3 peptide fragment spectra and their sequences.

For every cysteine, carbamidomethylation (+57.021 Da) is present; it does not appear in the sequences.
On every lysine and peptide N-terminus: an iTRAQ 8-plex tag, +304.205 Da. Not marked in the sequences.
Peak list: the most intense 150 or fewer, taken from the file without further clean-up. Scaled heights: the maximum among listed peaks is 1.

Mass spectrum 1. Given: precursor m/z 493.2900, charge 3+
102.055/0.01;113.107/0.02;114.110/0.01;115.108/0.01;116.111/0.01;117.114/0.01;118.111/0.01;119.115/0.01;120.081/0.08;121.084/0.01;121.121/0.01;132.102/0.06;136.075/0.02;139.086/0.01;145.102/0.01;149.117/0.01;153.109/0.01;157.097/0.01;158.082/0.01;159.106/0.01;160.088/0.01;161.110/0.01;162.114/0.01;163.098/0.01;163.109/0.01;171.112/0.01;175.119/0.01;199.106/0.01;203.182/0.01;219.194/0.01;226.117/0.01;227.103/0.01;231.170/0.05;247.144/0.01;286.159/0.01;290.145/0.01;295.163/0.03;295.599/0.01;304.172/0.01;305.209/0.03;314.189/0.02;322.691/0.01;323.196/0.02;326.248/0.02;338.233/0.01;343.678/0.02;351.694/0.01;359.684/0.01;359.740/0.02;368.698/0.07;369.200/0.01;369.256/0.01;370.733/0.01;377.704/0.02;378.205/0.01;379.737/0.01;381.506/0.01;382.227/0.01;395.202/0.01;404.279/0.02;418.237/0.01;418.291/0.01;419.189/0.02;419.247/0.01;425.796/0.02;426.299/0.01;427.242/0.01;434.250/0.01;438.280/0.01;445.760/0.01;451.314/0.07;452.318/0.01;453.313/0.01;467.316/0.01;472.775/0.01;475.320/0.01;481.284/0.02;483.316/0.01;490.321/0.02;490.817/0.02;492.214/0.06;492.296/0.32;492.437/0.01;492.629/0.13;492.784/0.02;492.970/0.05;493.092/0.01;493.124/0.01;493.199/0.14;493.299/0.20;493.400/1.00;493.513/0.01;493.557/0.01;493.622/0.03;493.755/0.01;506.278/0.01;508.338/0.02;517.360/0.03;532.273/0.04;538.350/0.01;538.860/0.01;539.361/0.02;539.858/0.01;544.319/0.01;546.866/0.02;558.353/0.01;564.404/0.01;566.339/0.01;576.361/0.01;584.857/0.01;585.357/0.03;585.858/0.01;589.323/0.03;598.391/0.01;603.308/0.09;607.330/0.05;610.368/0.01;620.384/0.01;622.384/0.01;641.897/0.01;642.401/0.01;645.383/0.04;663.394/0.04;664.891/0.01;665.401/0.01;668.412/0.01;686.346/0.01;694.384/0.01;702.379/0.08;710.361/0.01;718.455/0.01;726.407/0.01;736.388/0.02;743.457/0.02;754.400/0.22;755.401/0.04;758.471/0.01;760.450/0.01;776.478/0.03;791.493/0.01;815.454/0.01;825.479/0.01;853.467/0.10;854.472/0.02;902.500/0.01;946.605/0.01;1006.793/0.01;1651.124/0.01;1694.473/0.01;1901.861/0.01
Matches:
  VATSIVAIEDR: confident, 99%
PTMs: only the fixed ones
Calculated mass: 1476.8455 Da
Backbone bonds with an ion: 10 of 10
Peak labels: 102.055 -> immonium E; 113.107 -> tag reporter; 114.110 -> tag reporter; 115.108 -> tag reporter; 116.111 -> tag reporter; 117.114 -> tag reporter; 118.111 -> tag reporter; 119.115 -> tag reporter; 121.121 -> tag reporter; 175.119 -> y1; 290.145 -> y2; 351.694 -> y6^2; 404.279 -> b1; 419.189 -> y3; 475.320 -> b2; 532.273 -> y4; 558.353 -> b3-H2O; 576.361 -> b3; 603.308 -> y5; 645.383 -> b4-H2O; 663.394 -> b4; 702.379 -> y6; 758.471 -> b5-H2O; 776.478 -> b5; 815.454 -> y7; 902.500 -> y8; 946.605 -> b7

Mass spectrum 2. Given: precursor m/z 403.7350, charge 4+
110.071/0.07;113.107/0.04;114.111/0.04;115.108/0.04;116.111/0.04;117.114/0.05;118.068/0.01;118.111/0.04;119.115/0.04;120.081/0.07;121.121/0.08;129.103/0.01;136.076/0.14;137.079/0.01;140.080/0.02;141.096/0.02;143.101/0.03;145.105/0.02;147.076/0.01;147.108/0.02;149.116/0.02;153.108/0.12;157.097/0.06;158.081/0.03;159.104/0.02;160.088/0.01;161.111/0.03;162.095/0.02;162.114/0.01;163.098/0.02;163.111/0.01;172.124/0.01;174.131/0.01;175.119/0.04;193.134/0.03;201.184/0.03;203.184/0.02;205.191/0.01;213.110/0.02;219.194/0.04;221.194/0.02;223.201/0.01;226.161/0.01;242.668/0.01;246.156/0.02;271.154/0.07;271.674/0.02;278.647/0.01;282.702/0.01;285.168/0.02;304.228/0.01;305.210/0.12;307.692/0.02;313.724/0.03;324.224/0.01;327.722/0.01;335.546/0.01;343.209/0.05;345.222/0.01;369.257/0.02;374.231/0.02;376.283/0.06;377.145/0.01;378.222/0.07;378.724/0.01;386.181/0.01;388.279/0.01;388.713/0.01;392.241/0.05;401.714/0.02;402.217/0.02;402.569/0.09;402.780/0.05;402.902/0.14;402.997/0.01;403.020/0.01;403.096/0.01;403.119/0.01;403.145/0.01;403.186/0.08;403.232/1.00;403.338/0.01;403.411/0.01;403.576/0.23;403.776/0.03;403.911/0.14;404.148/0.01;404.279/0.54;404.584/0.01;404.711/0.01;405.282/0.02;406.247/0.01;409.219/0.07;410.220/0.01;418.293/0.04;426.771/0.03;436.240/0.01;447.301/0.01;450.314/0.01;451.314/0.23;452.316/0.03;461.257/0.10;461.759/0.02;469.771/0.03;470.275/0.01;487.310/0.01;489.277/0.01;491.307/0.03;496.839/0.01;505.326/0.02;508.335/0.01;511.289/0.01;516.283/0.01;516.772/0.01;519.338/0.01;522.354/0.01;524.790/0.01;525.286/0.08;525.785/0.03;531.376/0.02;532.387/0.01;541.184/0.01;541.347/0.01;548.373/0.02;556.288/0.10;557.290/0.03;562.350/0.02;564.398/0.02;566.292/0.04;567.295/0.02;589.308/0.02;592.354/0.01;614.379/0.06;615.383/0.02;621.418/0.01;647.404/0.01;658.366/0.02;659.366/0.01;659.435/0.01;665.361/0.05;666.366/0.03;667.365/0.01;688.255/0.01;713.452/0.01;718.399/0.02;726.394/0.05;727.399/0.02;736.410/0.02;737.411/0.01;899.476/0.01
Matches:
  SISGSYVYK: confident, 99%
PTMs: only the fixed ones
Calculated mass: 1610.9129 Da
Backbone bonds with an ion: 7 of 8
Peak labels: 113.107 -> tag reporter; 114.111 -> tag reporter; 115.108 -> tag reporter; 116.111 -> tag reporter; 117.114 -> tag reporter; 118.111 -> tag reporter; 119.115 -> tag reporter; 121.121 -> tag reporter; 136.076 -> immonium Y; 137.079 -> immonium Y iso1; 226.161 -> y1^2; 305.210 -> whole tag; 307.692 -> y2^2; 392.241 -> b1; 451.314 -> y1; 452.316 -> y1 iso1; 487.310 -> b2-H2O; 505.326 -> b2; 592.354 -> b3; 614.379 -> y2; 615.383 -> y2 iso1; 713.452 -> y3; 718.399 -> b5-H2O; 736.410 -> b5; 737.411 -> b5 iso1; 899.476 -> b6

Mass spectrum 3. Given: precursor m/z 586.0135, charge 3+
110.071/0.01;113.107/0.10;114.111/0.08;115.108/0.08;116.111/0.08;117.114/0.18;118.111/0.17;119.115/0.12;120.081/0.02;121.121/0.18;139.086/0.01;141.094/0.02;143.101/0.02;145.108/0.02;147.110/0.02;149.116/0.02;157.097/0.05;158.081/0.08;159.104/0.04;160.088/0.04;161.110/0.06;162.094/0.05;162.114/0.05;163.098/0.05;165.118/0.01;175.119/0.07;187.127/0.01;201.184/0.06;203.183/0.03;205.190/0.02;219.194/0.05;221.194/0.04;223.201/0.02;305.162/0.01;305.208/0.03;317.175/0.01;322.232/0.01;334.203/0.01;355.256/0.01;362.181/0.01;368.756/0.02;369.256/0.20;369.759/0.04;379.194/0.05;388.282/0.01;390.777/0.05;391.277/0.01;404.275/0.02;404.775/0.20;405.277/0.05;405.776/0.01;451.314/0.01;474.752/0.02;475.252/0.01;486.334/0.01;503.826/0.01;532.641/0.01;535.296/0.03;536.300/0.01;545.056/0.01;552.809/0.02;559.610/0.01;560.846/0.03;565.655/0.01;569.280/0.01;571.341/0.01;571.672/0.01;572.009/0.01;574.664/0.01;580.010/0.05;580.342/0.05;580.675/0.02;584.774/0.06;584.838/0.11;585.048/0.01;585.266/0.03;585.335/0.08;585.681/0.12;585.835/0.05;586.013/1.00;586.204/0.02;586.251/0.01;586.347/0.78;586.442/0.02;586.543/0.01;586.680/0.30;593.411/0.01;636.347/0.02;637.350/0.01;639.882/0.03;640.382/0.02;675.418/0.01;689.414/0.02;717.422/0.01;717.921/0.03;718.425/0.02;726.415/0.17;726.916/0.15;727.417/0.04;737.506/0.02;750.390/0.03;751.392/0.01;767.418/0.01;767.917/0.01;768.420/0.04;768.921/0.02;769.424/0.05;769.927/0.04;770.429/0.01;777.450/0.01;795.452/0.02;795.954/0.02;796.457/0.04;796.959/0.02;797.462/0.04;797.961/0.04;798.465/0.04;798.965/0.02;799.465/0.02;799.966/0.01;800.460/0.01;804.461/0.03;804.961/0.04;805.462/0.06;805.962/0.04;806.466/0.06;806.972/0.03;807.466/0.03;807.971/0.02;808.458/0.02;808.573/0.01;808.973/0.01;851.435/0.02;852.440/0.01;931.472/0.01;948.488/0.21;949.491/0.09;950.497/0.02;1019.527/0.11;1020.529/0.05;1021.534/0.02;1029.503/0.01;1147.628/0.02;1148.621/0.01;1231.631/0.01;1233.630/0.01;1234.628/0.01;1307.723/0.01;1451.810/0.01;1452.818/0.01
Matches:
  KAPTNTGVGFR: confident, 99%
PTMs: only the fixed ones
Calculated mass: 1755.0253 Da
Backbone bonds with an ion: 10 of 10
Peak labels: 113.107 -> tag reporter; 114.111 -> tag reporter; 115.108 -> tag reporter; 116.111 -> tag reporter; 117.114 -> tag reporter; 118.111 -> tag reporter; 119.115 -> tag reporter; 121.121 -> tag reporter; 175.119 -> y1; 305.162 -> y2-NH3; 362.181 -> y3-NH3; 369.256 -> b1^2; 369.759 -> b1^2 iso1; 404.775 -> b2^2; 405.277 -> b2^2 iso1; 405.776 -> b2^2 iso2; 474.752 -> y9^2; 475.252 -> y9^2 iso1; 503.826 -> b4^2; 535.296 -> y5; 536.300 -> y5 iso1; 560.846 -> b5^2; 580.010 -> parent-H2O^3; 580.342 -> parent-H2O^3 iso1; 580.675 -> parent-H2O^3 iso2; 586.013 -> parent^3; 586.347 -> parent^3 iso1; 586.680 -> parent^3 iso2; 636.347 -> y6; 637.350 -> y6 iso1; 639.882 -> b7^2; 640.382 -> b7^2 iso1; 689.414 -> b8^2; 717.921 -> b9^2; 718.425 -> b9^2 iso1; 737.506 -> b1; 750.390 -> y7; 751.392 -> y7 iso1; 851.435 -> y8; 852.440 -> y8 iso1; 931.472 -> y9-NH3; 948.488 -> y9; 949.491 -> y9 iso1; 950.497 -> y9 iso2; 1019.527 -> y10; 1020.529 -> y10 iso1; 1021.534 -> y10 iso2

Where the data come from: Origin (species): Phaeodactylum tricornutum. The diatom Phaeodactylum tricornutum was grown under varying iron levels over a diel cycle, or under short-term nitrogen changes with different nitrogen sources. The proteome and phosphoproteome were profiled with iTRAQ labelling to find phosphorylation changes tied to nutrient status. The sample: material: cells. Digestion protease: trypsin. Acquisition was done on LTQ Orbitrap Velos.